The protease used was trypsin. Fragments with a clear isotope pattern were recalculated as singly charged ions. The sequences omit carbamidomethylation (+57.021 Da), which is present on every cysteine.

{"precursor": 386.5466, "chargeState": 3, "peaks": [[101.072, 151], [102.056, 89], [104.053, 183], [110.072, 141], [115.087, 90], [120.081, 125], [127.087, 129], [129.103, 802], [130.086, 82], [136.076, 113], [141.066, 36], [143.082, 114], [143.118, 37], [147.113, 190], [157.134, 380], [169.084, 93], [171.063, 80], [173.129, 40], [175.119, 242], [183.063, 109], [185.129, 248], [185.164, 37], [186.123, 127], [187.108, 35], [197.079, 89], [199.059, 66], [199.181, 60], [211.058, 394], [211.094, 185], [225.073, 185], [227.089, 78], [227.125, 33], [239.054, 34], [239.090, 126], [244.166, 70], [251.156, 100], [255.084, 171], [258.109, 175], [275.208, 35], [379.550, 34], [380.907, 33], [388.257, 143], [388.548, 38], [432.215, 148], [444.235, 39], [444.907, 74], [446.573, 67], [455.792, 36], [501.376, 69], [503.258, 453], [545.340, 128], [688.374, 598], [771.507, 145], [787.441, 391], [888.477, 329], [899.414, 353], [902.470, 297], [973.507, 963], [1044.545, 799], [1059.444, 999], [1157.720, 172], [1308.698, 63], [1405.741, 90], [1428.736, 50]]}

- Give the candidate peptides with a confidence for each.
  1) LAADVGKAGAER, 0.99

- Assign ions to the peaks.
  imm. E (102.056), a2+ (157.134), y1+ (175.119), b2+ (185.129), internal-AAD (258.109), y5+ (503.258), y7+ (688.374), y8+ (787.441), y9+ (902.470), y10+ (973.507), y11+ (1044.545)

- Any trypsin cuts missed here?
  Cleavage did not occur after K7; the total is 1.

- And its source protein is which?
  ADP/ATP translocase 2 (SLC25A5, P05141, Homo sapiens), residues 141 to 152 (other genes whose proteins hold it: 1).